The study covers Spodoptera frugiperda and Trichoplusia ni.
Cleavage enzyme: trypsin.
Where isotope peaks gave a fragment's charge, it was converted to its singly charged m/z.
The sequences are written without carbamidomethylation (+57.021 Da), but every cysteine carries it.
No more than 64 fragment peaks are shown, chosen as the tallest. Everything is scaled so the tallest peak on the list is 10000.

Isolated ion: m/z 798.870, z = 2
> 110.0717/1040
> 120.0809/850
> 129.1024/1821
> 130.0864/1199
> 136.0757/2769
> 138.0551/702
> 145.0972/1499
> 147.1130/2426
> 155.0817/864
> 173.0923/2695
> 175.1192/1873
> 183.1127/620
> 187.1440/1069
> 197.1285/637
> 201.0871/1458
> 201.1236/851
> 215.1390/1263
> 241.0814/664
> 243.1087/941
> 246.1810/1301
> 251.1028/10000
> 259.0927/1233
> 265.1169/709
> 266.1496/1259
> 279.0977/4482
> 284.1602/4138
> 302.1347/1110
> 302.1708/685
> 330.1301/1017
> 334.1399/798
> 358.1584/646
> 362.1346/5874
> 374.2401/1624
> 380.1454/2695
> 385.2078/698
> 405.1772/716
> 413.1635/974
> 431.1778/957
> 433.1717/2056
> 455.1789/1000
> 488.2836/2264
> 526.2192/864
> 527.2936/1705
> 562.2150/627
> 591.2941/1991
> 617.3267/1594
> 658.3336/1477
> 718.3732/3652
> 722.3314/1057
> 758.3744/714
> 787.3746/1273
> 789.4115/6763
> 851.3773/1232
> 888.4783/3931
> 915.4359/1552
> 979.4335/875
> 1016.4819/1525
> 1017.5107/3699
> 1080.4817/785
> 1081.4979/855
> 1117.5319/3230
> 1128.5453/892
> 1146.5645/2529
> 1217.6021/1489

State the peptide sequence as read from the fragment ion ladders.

The neutral mass of the precursor (m/z 798.870, 2+) is 1595.725 Da.

y series, reading in from the C-terminus, initial value water plus a proton (19.018):
y1 147.1130: +128.0952 = K
y2 246.1810: +99.0680 = V
y 374.2401: +128.0591 = a gap that could be Q, or A + G
y 488.2836: +114.0435 = N
y 617.3267: +129.0431 = E
y 718.3732: +101.0465 = T
y 789.4115: +71.0383 = A
y 888.4783: +99.0668 = V
y 1146.5645: +258.0862 = a gap consistent with E + E
y 1217.6021: +71.0376 = A
Mass difference, last y ion to MH+: 379.13 = a stretch of undetermined residues

b series read N-terminus first; origin at a proton (1.007):
b2 279.0977: +278.0904 = a gap that could be D + Y, or F + M, or M + M(+15.99)
b3 380.1454: +101.0477 = T

Sequence with mass gaps: (278.0904 Da)TA(258.0862 Da)VATEN(128.0591 Da)VK.

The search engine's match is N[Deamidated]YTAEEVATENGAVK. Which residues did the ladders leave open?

- N[Deamidated]Y: calculated 278.090, observed 278.0904
- EE: calculated 258.085, observed 258.0862
- GA: calculated 128.059, observed 128.0591
Calculated mass 1595.731 Da; observed 1595.725 Da.

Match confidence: near certain
Interpreted peaks:
ion	m/z
a2	251.1028
y8	789.4115
b3-H2O	362.1346
b2	279.0977
y9	888.4783
y7	718.3732
imm Y	136.0757
int TA	173.0923
b3	380.1454
y11	1146.5645
y1	147.1130
y5	488.2836
b4-H2O	433.1717
y1-H2O	129.1024
y4	374.2401
y6	617.3267
int TA-CO	145.0972
y12	1217.6021
int AE	201.0871
y2	246.1810
int EE	259.0927
y1-NH3	130.0864
int TAE	302.1347
int AEE	330.1301
int TAEE	431.1778
int NGA	243.1087
y11-H2O	1128.5453
int TA-H2O	155.0817
int YT	265.1169
int EE-H2O	241.0814
int EEV	358.1584
b5-H2O	562.2150